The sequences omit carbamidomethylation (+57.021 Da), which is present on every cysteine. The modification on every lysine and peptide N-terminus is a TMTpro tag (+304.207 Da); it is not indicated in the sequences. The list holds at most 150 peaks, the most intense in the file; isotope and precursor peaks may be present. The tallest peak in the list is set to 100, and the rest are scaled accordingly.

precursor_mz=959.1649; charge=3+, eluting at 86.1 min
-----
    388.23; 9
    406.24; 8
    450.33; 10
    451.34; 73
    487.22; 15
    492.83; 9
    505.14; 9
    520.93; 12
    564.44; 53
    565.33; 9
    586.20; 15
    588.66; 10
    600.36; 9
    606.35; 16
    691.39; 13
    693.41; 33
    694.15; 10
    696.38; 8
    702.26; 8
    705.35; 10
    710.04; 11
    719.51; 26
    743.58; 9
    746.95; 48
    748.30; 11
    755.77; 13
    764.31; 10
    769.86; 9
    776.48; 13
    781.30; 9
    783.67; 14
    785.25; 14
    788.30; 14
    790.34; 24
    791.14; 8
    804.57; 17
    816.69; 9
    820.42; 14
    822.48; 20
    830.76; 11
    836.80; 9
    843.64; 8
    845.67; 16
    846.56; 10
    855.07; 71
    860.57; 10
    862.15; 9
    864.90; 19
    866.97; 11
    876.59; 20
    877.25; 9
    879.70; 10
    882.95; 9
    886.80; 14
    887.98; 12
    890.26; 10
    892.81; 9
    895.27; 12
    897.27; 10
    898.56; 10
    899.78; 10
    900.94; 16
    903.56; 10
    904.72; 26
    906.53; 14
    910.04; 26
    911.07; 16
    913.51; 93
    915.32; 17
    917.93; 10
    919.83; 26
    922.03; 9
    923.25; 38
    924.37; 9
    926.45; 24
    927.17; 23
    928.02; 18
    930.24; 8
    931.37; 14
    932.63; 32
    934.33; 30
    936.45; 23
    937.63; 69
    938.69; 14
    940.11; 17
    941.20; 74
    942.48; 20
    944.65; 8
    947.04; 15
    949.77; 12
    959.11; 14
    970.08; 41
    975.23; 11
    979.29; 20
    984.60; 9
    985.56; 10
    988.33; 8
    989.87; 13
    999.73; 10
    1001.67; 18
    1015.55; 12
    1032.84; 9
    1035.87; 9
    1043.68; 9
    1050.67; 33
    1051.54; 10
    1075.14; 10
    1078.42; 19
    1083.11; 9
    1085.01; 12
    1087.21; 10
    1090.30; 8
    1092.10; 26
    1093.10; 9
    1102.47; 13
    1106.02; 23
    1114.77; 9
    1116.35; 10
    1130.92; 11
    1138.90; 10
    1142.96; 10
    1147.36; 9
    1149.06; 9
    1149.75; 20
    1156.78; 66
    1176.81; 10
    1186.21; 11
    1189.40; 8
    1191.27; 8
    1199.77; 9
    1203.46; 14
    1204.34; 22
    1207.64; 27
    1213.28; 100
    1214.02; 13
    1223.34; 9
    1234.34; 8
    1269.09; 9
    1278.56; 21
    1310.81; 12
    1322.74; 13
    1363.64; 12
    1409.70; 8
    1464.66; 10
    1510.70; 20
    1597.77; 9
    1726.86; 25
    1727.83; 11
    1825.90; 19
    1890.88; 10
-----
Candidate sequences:
* TSLITEEEDSTSEVLDEELK: 99%
Elemental formula: C110[13C]14H205N23[15N]4O49 | Monoisotopic mass: 2874.4731 Da | Intensity explained: 37% | Cleavages seen: 15 of 19 | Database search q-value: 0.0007 | Measured neutral mass: 2874.473 Da | Stretches of unproven order: S2-L3, T5-E8
Matched peaks: 406.24 is b1; 451.34 is y1; 564.44 is y2; 565.33 is y2 iso1; 606.35 is b3; 693.41 is y3; 705.35 is b10++; 719.51 is b4; 746.95 is b11-H2O++; 822.48 is y4; 855.07 is b13-H2O++; 913.51 is b14++; 937.63 is y5; 938.69 is y5 iso1; 970.08 is b15++; 1050.67 is y6; 1051.54 is y6 iso1; 1092.10 is b17++; 1149.75 is y7; 1156.78 is b18++; 1207.64 is b8; 1213.28 is b19++; 1322.74 is b9; 1409.70 is b10; 1510.70 is b11; 1597.77 is b12; 1726.86 is b13; 1727.83 is b13 iso1; 1825.90 is b14

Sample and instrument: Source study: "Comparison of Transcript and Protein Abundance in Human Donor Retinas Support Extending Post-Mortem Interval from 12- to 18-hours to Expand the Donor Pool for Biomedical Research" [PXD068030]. The sample material stems from Homo sapiens. Sample details: material: retina (macular punch inferior to fovea); mixed in multiplex: post-mortem interval 12 h and 18 h, 7 donors; fraction: high pH fraction 17% acetonitrile. Proteolysis: trypsin. Acquisition: CID on Orbitrap Eclipse. Fragment tolerance: 0.5 m/z.